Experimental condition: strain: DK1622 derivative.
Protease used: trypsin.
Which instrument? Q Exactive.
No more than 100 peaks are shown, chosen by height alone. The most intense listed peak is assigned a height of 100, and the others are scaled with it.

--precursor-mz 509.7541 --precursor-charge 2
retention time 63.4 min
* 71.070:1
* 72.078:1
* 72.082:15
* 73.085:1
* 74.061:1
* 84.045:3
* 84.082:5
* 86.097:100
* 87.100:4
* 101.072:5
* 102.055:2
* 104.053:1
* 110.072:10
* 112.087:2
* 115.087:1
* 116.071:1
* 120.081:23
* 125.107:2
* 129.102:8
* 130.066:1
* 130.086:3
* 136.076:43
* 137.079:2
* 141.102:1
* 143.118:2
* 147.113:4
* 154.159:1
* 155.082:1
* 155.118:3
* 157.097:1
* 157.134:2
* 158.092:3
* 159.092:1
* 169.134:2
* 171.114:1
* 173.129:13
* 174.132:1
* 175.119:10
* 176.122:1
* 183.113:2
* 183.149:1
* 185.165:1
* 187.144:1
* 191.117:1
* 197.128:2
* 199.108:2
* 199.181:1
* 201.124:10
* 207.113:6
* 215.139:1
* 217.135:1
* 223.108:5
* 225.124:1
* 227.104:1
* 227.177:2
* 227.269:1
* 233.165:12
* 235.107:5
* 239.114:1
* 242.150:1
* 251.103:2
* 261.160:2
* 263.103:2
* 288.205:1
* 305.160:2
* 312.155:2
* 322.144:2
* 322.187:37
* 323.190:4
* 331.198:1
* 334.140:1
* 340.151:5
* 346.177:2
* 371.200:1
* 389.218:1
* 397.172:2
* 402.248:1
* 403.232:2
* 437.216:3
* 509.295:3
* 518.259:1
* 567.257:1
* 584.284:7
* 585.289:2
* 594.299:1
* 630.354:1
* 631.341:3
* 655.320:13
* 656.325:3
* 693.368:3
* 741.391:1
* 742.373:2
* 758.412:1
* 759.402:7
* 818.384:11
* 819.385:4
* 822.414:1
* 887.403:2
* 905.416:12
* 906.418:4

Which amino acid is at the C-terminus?
R, that is, arginine.

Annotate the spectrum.
ion	m/z
y1 +R	175.119
y2 +F	322.187
y3 +D	437.216
y4 +F	584.284
y5 +A	655.320
y6 +Y	818.384
y7 +S	905.416
b2 +LS	201.124
y1-NH3	158.092
y2-NH3	305.160
y4-NH3	567.257
y7-H2O	887.403
b2-H2O	183.113
b3-H2O	346.177
a2	173.129
internal YA-CO	207.113
internal SY-CO	223.108
internal YA	235.107
internal SY	251.103
internal FD	263.103
internal AFD	334.140
immonium L/I	86.097
immonium R-NH3	112.087
immonium F	120.081
immonium Y	136.076
immonium L/I iso1	87.100
immonium Y iso1	137.079
a2 iso1	174.132
y1 iso1	176.122
y2 iso1	323.190
y4 iso1	585.289
y5 iso1	656.325
y6 iso1	819.385
y7 iso1	906.418

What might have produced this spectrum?
LSYAFDFR
Assignment confidence: confident

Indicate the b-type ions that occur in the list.
b2.

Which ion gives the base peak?
For m/z 86.097, the assignment is immonium L/I: the immonium ion of leucine or isoleucine.

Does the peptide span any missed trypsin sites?
No missed cleavages.

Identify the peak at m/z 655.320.
mz=655.320; ion=y5; description=the last 5 residues (AFDFR), charge 1+